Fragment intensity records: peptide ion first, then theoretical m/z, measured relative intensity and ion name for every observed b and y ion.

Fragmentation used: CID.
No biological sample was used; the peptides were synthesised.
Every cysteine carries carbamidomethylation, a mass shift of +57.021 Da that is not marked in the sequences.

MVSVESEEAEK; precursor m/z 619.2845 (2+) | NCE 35
231.116	170 "b2"
276.155	10 "y2"
318.148	50 "b3"
347.193	20 "y3"
417.217	20 "b4"
476.235	40 "y4"
504.230	30 "y9²⁺"
546.259	60 "b5"
553.764	30 "y10²⁺"
605.278	50 "y5"
692.310	210 "y6"
762.334	10 "b7"
821.352	380 "y7"
891.376	10 "b8"
920.421	130 "y8"
962.414	10 "b9"
1007.453	999 "y9"
1091.456	40 "b10"
1106.521	40 "y10"

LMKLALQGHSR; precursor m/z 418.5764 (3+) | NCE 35
200.109	20 "y3²⁺"
228.619	20 "y4²⁺"
245.132	60 "b2"
262.151	30 "y2"
292.649	10 "y5²⁺"
335.720	20 "b6²⁺"
349.191	50 "y6²⁺"
373.227	20 "b3"
384.709	60 "y7²⁺"
399.210	70 "y3"
441.251	210 "y8²⁺"
456.231	180 "y4"
486.311	30 "b4"
496.789	70 "b9²⁺"
505.299	999 "y9²⁺"
540.305	10 "b10²⁺"
557.348	30 "b5"
570.819	330 "y10²⁺"
584.290	60 "y5"
670.432	40 "b6"
697.374	20 "y6"
768.411	20 "y7"

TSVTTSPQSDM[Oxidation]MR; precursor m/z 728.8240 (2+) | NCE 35
288.155	20 "b3"
306.159	10 "y2"
389.203	60 "b4"
440.686	30 "y7²⁺"
453.195	40 "y3"
484.202	30 "y8²⁺"
490.251	30 "b5"
534.726	10 "y9²⁺"
568.222	40 "y4"
577.283	100 "b6"
585.250	130 "y10²⁺"
634.784	190 "y11²⁺"
655.254	80 "y5"
678.300	20 "y12²⁺"
783.312	20 "y6"
802.394	20 "b8"
880.365	999 "y7"
967.397	539 "y8"
1004.453	30 "b10"
1068.445	240 "y9"
1151.489	20 "b11"
1169.493	200 "y10"
1282.529	20 "b12"

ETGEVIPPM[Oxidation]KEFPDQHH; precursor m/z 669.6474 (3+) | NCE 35
317.141	43 "y5²⁺"
390.675	33 "y6²⁺"
417.162	11 "b4"
421.194	22 "y3"
516.230	33 "b5"
519.244	11 "y8²⁺"
536.221	11 "y4"
592.761	22 "y9²⁺"
614.300	22 "b11²⁺"
629.314	87 "b6"
633.274	250 "y5"
641.288	43 "y10²⁺"
687.834	65 "b12²⁺"
689.814	999 "y11²⁺"
746.356	543 "y12²⁺"
780.342	33 "y6"
795.890	250 "y13²⁺"
860.412	22 "y14²⁺"
888.922	250 "y15²⁺"
926.433	11 "b16²⁺"

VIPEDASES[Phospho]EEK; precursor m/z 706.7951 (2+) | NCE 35
276.155	340 "y2"
552.192	140 "y9²⁺"
600.719	999 "y10²⁺"
625.319	10 "b6"
657.261	250 "y11²⁺"
1200.430	80 "y10"

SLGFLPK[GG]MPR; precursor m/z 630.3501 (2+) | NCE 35
201.123	20 "b2"
258.145	40 "b3"
272.172	40 "y2"
371.705	170 "y5²⁺"
403.212	50 "y3"
405.213	90 "b4"
428.247	80 "y6²⁺"
501.781	60 "y7²⁺"
518.297	220 "b5"
530.292	150 "y8²⁺"
543.294	10 "b9²⁺"
586.834	40 "y9²⁺"
615.350	40 "b6"
645.350	20 "y4"
742.403	999 "y5"
855.487	230 "y6"
857.488	40 "b7"
988.528	50 "b8"
1002.555	20 "y7"
1059.577	50 "y8"

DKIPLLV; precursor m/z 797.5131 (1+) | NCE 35
231.170	30 "y2"
357.213	70 "b3"
441.307	999 "y4"
454.266	30 "b4"
554.391	120 "y5"
567.350	200 "b5"
680.434	919 "b6"
682.486	40 "y6"

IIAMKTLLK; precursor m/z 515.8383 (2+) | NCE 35
147.113	20 "y1"
227.175	210 "b2"
260.197	70 "y2"
298.213	90 "b3"
367.236	10 "y6²⁺"
373.281	30 "y3"
386.243	20 "b7²⁺"
402.754	490 "y7²⁺"
429.253	40 "b4"
442.786	130 "b8²⁺"
459.296	649 "y8²⁺"
474.329	100 "y4"
557.348	20 "b5"
602.424	130 "y5"
658.396	70 "b6"
733.464	150 "y6"
771.480	50 "b7"
804.501	999 "y7"
884.564	150 "b8"
917.585	30 "y8"

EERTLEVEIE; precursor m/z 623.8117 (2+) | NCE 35
261.145	190 "y2"
390.187	110 "y3"
415.194	20 "b3"
429.222	20 "b7²⁺"
489.255	80 "y4"
493.743	310 "b8²⁺"
516.241	20 "b4"
550.285	999 "b9²⁺"
559.290	10 "y9²⁺"
629.325	30 "b5"
731.382	10 "y6"
758.368	140 "b6"
832.430	10 "y7"
857.436	410 "b7"
986.479	609 "b8"
988.531	20 "y8"
1099.563	200 "b9"

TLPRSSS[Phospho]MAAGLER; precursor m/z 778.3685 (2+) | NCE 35
304.162	40 "y2"
374.195	30 "y7²⁺"
417.246	50 "y3"
457.694	40 "y8²⁺"
468.293	130 "b4"
474.267	210 "y4"
506.220	10 "b9²⁺"
545.304	240 "y5"
555.325	40 "b5"
616.341	210 "y6"
622.776	629 "y11²⁺"
626.791	20 "b12²⁺"
642.357	90 "b6"
671.303	999 "y12²⁺"
691.313	20 "b13²⁺"
727.845	30 "y13²⁺"
747.382	609 "y7"
809.355	20 "b7"
914.380	60 "y8"
1001.412	30 "y9"
1011.433	80 "b9"
1082.470	100 "b10"
1088.444	90 "y10"
1139.491	50 "b11"
1244.545	10 "y11"
1252.576	30 "b12"
1341.598	40 "y12"
1381.618	120 "b13"

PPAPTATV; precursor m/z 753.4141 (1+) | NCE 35
266.150	170 "b3"
290.171	20 "y3"
363.203	40 "b4"
464.250	110 "b5"
488.271	999 "y5"
535.287	330 "b6"
559.309	220 "y6"
636.335	350 "b7"
656.361	350 "y7"